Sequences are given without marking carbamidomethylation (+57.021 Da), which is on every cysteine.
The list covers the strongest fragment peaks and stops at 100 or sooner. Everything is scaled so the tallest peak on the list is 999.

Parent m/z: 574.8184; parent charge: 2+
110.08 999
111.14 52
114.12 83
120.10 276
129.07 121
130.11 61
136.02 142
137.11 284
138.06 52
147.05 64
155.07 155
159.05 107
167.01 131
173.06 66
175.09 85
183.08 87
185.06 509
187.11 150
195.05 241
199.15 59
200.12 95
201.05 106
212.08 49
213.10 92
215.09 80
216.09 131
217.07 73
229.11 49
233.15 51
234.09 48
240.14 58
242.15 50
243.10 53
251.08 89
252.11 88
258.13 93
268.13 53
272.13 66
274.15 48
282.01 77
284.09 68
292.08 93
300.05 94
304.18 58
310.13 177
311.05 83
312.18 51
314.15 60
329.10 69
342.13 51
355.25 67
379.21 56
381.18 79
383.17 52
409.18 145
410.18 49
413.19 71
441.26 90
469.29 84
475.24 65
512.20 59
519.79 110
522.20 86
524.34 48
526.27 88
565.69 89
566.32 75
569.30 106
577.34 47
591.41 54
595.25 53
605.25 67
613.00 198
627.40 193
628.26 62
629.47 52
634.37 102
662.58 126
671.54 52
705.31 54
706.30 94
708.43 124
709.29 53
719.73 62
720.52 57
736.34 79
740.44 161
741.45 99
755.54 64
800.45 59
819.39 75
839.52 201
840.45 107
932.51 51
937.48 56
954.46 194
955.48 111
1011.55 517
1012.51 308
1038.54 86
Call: HGDVITIIDR(+10)
Estimated confidence: 0.99
PTMs: a heavy SILAC label on R10 | Calculated monoisotopic mass: 1147.6225 Da | Precursor error: -0.2 ppm | Matched intensity: 38% | Bond coverage: 9 of 9 | From protein: Proliferation marker protein Ki-67 (MKI67, P46013) | Location: 84-93 | Species: Homo sapiens | Measured neutral mass: 1147.622 Da
Ion assignments: a(2) = 167.01, y(1) = 185.06, b(2) = 195.05, b(3)-H2O = 292.08, y(2) = 300.05, b(3) = 310.13, y(5)^2 = 314.15, a(4) = 381.18, b(4) = 409.18, b(4) 13C = 410.18, y(3) = 413.19, b(5) = 522.20, y(4) = 526.27, p-H2O^2 = 565.69, b(6)-H2O = 605.25, y(5) = 627.40, y(5) 13C = 628.26, a(7) = 708.43, b(7) = 736.34, y(6) = 740.44, y(6) 13C = 741.45, y(7) = 839.52, y(7) 13C = 840.45, y(8)-NH3 = 937.48, y(8) = 954.46, y(8) 13C = 955.48, y(9) = 1011.55, y(9) 13C = 1012.51

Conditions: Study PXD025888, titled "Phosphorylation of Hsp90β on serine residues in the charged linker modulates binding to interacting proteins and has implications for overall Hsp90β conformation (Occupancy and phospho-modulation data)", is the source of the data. The sample was taken from Homo sapiens. Acquisition instrument: Orbitrap Fusion. Fragment masses are of low resolution, good to about 0.5 m/z.